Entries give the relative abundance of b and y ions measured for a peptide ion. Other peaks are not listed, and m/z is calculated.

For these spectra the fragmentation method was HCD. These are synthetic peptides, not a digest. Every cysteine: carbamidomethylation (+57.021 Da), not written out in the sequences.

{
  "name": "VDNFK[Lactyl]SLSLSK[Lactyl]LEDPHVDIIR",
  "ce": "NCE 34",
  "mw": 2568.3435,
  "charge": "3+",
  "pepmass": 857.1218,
  "MZ": [175.119,215.103,288.203,329.146,376.724,401.287,425.251,476.214,516.314,603.828,615.382,676.330,703.886,747.402,752.441,803.944,847.460,849.494,947.518,963.478,964.521,1047.576,1093.564,1206.648,1406.764,1493.796,1606.880,1693.912],
  "i": [23,10,5,18,6,11,13,5,14,3,11,3,3,7,4,3,7,100,5,2,16,2,20,24,9,15,3,3],
  "ion": ["y1","b2","y2","b3","y6++","y3","y7++","b4","y4","y10++","y5","b5","y11++","y12++","y6","y13++","y14++","y7","y16++","b8","y8","y17++","y9","y10","y11","y12","y13","y14"]
}

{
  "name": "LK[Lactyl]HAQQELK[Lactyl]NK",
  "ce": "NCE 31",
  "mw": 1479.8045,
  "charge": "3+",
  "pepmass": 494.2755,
  "MZ": [147.113,261.156,261.655,287.682,314.207,325.685,352.203,389.714,416.232,451.266,454.235,461.272,480.261,510.777,522.303,574.356,584.309,650.362,667.857,684.367,703.398,778.421,831.457,907.463,959.516,1020.547,1030.553],
  "i": [44,63,4,9,17,46,4,37,1,55,31,100,2,2,17,82,12,46,5,55,54,16,28,19,4,1,4],
  "ion": ["y1","y2","b4++","y4++","b2","b5++","y5++","b6++","y6++","b3","b7++","y3","y7++","b8++","b4","y4","y9++","b5","b10++","y10++","y5","b6","y6","b7","y7","b8","y8"]
}

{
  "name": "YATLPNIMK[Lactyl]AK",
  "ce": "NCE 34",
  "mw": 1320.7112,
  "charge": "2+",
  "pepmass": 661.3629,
  "MZ": [147.113,218.150,235.108,336.155,418.266,437.247,449.239,493.789,546.292,549.307,662.391,776.433,873.486,986.570,1087.618,1158.655],
  "i": [4,3,36,37,17,21,1,1,1,16,8,10,100,9,11,3],
  "ion": ["y1","y2","b2","b3","y3","y7++","b4","y8++","b5","y4","y5","y6","y7","y8","y9","y10"]
}

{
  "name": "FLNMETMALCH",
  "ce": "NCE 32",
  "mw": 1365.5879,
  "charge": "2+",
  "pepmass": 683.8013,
  "MZ": [156.077,261.160,316.107,375.203,429.191,431.183,500.229,506.243,631.269,635.286,732.317,736.333,861.359,867.374,992.400,1106.443,1219.527],
  "i": [89,100,99,72,48,24,69,8,30,3,47,5,29,2,29,39,5],
  "ion": ["y1","b2","y2","b3","y3","y7++","y4","b4","y5","b5","y6","b6","y7","b7","y8","y9","y10"]
}

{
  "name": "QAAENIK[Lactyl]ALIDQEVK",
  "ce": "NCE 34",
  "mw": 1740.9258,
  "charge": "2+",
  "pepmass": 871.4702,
  "MZ": [147.113,200.103,246.181,271.140,375.224,400.183,503.282,514.226,618.309,627.310,731.393,827.426,844.477,898.463,915.515,1011.547,1115.631,1228.715,1342.758,1471.800,1542.837],
  "i": [23,38,27,29,10,12,43,10,64,6,45,2,47,4,93,3,100,21,21,13,14],
  "ion": ["y1","b2","y2","b3","y3","b4","y4","b5","y5","b6","y6","b7","y7","b8","y8","b9","y9","y10","y11","y12","y13"]
}

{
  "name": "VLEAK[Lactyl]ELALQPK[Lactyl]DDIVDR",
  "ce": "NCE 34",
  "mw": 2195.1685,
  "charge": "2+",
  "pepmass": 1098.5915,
  "MZ": [175.119,213.160,342.202,389.214,413.239,502.298,613.356,617.325,742.398,1029.521,1157.580,1270.664,1341.701,1454.785,1583.828],
  "i": [71,23,9,7,8,39,9,36,18,100,16,34,39,28,22],
  "ion": ["y1","b2","b3","y3","b4","y4","b5","y5","b6","y8","y9","y10","y11","y12","y13"]
}

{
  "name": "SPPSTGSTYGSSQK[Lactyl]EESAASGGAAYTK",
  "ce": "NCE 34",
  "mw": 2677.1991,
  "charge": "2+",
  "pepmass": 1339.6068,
  "MZ": [185.092,248.160,282.145,369.177,411.224,553.298,610.320,667.341,754.373,825.410,896.447,983.479,1112.522,1296.091,1441.681],
  "i": [100,47,29,31,64,33,36,51,84,64,58,46,32,33,32],
  "ion": ["b2","y2","b3","b4","y3","y5","y6","y7","y8","y9","y10","y11","y12","y26++","y14"]
}

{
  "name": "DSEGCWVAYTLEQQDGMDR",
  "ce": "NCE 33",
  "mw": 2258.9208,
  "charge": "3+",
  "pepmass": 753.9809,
  "MZ": [175.119,290.146,389.130,478.208,593.235,721.293,849.352,978.395,1091.479,1192.526,1355.590,1426.627],
  "i": [99,24,12,91,63,67,72,100,56,40,22,17],
  "ion": ["y1","y2","b4","y4","y5","y6","y7","y8","y9","y10","y11","y12"]
}

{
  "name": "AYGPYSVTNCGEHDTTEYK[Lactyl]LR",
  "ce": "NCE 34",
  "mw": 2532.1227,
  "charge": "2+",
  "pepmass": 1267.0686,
  "MZ": [175.119,235.108,288.203,292.129,389.182,488.319,552.245,651.382,780.425,881.473,982.520,1097.547,1150.018,1234.606,1363.649,1420.670],
  "i": [71,13,26,15,12,33,13,49,27,26,100,74,25,99,19,63],
  "ion": ["y1","b2","y2","b3","b4","y3","b5","y4","y5","y6","y7","y8","y19++","y9","y10","y11"]
}